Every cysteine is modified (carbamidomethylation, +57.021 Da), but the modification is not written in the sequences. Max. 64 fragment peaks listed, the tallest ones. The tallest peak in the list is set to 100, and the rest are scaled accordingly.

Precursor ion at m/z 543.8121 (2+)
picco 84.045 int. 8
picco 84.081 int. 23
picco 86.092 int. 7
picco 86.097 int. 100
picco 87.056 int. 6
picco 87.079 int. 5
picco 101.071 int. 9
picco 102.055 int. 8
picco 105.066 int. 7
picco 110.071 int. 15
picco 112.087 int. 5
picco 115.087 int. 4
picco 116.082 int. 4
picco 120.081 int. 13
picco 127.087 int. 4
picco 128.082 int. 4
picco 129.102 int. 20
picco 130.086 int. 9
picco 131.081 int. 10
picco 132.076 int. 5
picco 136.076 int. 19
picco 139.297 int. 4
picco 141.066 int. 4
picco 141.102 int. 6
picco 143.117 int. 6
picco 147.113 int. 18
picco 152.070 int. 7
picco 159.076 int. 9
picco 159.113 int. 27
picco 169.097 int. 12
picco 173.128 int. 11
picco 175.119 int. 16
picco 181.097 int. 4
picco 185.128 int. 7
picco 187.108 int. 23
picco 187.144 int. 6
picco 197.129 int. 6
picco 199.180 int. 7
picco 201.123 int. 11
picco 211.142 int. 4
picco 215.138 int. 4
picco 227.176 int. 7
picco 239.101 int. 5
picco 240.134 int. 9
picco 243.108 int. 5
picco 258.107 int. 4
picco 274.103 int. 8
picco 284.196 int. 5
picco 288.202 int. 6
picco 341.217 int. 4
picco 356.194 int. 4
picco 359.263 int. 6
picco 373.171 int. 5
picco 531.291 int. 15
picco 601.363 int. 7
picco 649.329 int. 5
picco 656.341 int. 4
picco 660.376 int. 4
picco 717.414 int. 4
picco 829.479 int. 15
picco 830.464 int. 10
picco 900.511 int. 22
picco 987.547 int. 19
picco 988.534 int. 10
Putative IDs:
1. VSADINQLVK	0.99
Mods: none | Elemental formula: C47H83N13O16 | Precursor mass error: +1.4 ppm | Explained intensity: 58% | Bonds covered: 7 of 9 | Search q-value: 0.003 | Protein: Phospho-2-dehydro-3-deoxyheptonate aldolase (HMP0721_0994, E6MG61) | Order taken from the database: N6-Q7, L8-V9
Fragment ions:
84.045  imm Q-NH3
84.081  imm K-NH3
86.097  imm L/I
87.056  imm N
101.071  imm Q
129.102  y1-H2O+
130.086  y1-NH3+
131.081  internal SA-CO
141.066  internal SA-H2O
147.113  y1+
159.076  internal SA
159.113  a2+
169.097  b2-H2O+
187.108  b2+
240.134  b3-H2O+
243.108  internal NQ
274.103  internal SAD
341.217  internal QLV
356.194  internal INQ
359.263  y3+
373.171  b4+
601.363  y5+
829.479  y7+
900.511  y8+
987.547  y9+

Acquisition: The study's record names Anaerostipes caccae and Pseudoramibacter alactolyticus. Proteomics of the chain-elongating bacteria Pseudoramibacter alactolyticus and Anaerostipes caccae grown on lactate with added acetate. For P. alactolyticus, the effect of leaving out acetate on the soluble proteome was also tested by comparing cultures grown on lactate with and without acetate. Conditions of this sample: material: cells; time: mid-exponential phase. Enzymatic digestion was performed using trypsin. Fragmentation was carried out by HCD, with Q Exactive as the instrument.